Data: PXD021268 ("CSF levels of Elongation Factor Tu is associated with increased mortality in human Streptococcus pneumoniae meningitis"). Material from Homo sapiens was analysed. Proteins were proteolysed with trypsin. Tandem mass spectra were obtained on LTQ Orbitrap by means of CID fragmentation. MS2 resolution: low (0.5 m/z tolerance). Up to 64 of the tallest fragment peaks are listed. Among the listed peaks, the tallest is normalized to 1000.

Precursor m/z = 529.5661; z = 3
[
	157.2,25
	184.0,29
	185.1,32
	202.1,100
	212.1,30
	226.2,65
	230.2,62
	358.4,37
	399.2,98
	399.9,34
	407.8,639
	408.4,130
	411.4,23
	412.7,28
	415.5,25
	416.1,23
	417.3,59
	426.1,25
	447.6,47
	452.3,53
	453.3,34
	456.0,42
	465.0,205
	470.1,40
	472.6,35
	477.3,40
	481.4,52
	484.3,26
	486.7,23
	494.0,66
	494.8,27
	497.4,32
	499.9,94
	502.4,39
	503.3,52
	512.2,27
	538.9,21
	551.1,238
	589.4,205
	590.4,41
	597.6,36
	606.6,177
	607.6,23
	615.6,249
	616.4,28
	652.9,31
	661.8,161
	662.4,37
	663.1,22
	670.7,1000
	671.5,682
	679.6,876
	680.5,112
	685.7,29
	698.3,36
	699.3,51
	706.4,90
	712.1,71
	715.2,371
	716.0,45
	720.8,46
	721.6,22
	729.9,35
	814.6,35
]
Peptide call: (cam)-TAQEGDHGSHVYTK
Reliability: fair
Runners-up: none found
Measured neutral mass: 1585.676 Da
Ions assigned:
a2 202.1
b2-H2O 212.1
y8^2 465.0
y10^2 551.1
y11-H2O^2 or y11-NH3^2 606.6
y11^2 615.6
b12-NH3^2 or b12-H2O^2 661.8
b12^2 670.7
y12^2 679.6
y13^2 715.2